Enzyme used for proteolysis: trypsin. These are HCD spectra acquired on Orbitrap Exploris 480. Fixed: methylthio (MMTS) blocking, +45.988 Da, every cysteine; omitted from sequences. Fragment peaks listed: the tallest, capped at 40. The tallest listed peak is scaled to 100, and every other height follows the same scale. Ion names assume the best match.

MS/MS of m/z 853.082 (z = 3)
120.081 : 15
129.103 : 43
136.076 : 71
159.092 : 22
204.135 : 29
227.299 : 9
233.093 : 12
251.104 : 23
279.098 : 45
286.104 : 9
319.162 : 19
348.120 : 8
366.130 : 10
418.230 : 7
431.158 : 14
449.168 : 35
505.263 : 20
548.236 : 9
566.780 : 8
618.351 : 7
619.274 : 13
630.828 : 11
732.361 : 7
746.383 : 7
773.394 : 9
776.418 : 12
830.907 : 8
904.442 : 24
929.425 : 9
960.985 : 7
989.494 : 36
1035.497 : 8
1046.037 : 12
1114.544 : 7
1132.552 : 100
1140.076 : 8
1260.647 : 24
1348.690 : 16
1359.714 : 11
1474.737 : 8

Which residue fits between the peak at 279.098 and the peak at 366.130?
The gap amounts to 87.032; the matching residue is serine (S) at residue mass 87.032.

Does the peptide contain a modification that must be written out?
Nope.

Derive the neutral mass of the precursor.
Subtract 1.00728 from the m/z and multiply the result by 3: 2556.224 Da.

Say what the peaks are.
204.14: y2 +GK, 319.16: y3 +D, 418.23: y4 +V, 505.26: y5 +S, 618.35: y6 +L, 776.42: y8 +SA, 1035.50: y11 +SGD, 1132.55: y12 +P, 566.78: y12²⁺, 1260.65: y13 +K, 630.83: y13²⁺, 1359.71: y14 +V, 1474.74: y15 +D, 773.39: y16²⁺ +A, 830.91: y17²⁺ +D, 904.44: y18²⁺ +F, 960.99: y19²⁺ +I, 989.49: y20²⁺ +G, 1046.04: y21²⁺ +L, 1140.08: y23²⁺ +ST, 279.10: b2 +YD, 366.13: b3 +S, 129.10: y1-H2O, 1114.54: y12-H2O, 348.12: b3-H2O, 449.17: b4-H2O, 619.27: b6-H2O, 732.36: b7-H2O, 251.10: a2, 120.08: imm F, 136.08: imm Y

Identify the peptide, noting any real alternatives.
YDSTLGIFDADVKPSGDSALSVDGK, probability 0.99

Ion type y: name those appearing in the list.
y2, y3, y4, y5, y6, y8, y11, y12, y13, y14, y15, y16, y17, y18, y19, y20, y21 and y23.

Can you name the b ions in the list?
b2 and b3.